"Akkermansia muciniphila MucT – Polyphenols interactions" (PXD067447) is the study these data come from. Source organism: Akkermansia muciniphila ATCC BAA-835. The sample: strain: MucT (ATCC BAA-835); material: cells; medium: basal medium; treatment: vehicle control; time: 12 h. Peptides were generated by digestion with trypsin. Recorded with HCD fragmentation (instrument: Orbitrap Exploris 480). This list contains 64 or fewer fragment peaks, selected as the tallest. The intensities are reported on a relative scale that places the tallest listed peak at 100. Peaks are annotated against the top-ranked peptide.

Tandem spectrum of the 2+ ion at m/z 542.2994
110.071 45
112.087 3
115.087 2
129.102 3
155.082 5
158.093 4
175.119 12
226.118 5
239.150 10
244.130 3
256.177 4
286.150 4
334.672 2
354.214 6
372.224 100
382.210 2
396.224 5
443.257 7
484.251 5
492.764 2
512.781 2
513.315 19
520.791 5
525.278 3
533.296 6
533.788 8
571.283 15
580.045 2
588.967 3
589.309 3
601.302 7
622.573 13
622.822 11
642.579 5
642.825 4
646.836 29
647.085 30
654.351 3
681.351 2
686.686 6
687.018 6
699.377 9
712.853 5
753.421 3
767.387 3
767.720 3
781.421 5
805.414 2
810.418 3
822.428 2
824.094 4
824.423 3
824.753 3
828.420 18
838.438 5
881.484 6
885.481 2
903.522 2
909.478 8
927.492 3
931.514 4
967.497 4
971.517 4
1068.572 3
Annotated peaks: 513.315 y5; 828.420 y8; 571.283 b5; 175.119 y1; 239.150 b2-NH3; 699.377 y7; 533.788 prec-NH3^2+; 909.478 b9; 533.296 prec-H2O^2+; 881.484 a9; 781.421 b7; 838.438 b8; 484.251 y9-NH3^2+; 967.497 y9-NH3; 158.093 y1-NH3; 256.177 b2; 810.418 y8-H2O; 753.421 a7; 112.087 immonium R-NH3; 334.672 b6^2+; 382.210 b7-H2O^2+; 492.764 y9^2+
Potential peptides: {"VREGEPLGAR": "99%"}
Molecular formula: C45H78N16O15; Monoisotopic mass: 1082.5833 Da; Precursor error: +0.9 ppm; Share of listed intensity explained: 30%; Bonds covered: 8 of 9; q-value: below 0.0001; Protein's organism: Akkermansia muciniphila; Measured neutral mass: 1082.584 Da